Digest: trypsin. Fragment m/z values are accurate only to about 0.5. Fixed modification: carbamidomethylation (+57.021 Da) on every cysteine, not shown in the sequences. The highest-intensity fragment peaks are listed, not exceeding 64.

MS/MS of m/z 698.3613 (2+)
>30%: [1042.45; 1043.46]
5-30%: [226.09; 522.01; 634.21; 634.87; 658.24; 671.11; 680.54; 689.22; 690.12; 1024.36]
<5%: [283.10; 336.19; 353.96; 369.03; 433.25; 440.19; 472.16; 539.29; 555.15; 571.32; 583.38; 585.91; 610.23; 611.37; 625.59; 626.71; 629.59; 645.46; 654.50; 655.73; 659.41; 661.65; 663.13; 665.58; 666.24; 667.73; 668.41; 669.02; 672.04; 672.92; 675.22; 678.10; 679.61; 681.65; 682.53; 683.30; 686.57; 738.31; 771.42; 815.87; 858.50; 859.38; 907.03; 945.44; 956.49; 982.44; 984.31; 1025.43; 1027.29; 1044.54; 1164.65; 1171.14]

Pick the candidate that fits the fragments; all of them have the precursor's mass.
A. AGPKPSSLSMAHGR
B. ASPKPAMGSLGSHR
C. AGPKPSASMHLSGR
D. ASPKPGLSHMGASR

A fits best.

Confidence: confident
Identified fragments: y_10 (1042.45) | y_10 M+1 (1043.46) | precursor-18^2 (689.22) | b_3 (226.09) | y_6 (658.24) | y_12^2 (634.21) | y_9 (945.44) | y_7 (771.42) | y_5 (571.32) | b_10 (956.49) | y_4 (440.19) | b_12 (1164.65) | b_4-18 (336.19) | y_8 (858.50) | y_6 M+1 (659.41)